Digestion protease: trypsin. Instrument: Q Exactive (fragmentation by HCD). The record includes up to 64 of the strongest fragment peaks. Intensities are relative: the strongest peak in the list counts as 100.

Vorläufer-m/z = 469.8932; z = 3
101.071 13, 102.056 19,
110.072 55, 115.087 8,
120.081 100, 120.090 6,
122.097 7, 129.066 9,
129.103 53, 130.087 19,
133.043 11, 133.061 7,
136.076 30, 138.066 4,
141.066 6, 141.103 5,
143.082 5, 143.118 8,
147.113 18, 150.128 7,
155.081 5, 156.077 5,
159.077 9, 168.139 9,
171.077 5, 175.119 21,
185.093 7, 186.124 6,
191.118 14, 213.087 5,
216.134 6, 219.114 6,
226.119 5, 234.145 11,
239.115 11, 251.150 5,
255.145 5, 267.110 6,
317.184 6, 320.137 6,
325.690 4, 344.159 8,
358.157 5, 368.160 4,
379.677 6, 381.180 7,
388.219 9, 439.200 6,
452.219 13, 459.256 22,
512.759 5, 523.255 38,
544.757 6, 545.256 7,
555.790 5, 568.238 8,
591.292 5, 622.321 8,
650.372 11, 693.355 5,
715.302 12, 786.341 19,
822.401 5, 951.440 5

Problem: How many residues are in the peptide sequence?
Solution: Residues: 13.

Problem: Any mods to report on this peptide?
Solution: Yes, this peptide carries oxidation on M11.

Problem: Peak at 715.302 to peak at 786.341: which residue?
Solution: The spacing comes out at 71.039. That corresponds to alanine (A), residue mass 71.037.

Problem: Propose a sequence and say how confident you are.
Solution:
* FATHEEAVAAM(+15.99)SK: 99%

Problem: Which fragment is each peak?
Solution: 120.081 [immonium F], 110.072 [immonium H], 129.103 [y1-H2O], 523.255 [y5], 459.256 [y5-CH4SO], 786.341 [b7], 130.087 [y1-NH3], 102.056 [immonium E], 147.113 [y1], 191.118 [a2], 452.219 [y4], 715.302 [b6], 234.145 [y2], 239.115 [int(TH)], 388.219 [y4-CH4SO], 622.321 [y6], 115.087 [int(AA-CO)], 545.256 [y10++ M+1], 381.180 [y3], 216.134 [y2-H2O], 267.110 [int(HE)], 219.114 [b2], 317.184 [y3-CH4SO], 544.757 [y10++], 143.082 [int(AA)], 822.401 [y8], 951.440 [y9], 693.355 [y7], 512.759 [y10-CH4SO++], 358.157 [b6++], 368.160 [int(THE)]

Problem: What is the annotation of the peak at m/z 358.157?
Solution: At m/z 358.157: b6++, corresponding to the first 6 residues (FATHEE), charge 2+.

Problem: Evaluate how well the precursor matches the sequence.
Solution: Theoretical m/z = 469.8906, thus error = +5.5 ppm.

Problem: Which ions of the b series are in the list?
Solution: b2, b6 and b7.